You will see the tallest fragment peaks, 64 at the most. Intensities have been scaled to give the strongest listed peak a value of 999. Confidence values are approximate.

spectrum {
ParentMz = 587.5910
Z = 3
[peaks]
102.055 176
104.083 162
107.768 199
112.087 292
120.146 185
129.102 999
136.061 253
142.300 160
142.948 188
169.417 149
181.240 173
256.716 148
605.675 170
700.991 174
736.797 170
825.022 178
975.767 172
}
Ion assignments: none
Interpretation: no reliable match

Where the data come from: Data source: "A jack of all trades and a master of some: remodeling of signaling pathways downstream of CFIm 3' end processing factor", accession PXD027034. The sample material stems from Homo sapiens. Experimental condition: material: cultured cells (cell line). Instrument for these spectra: Q Exactive HF.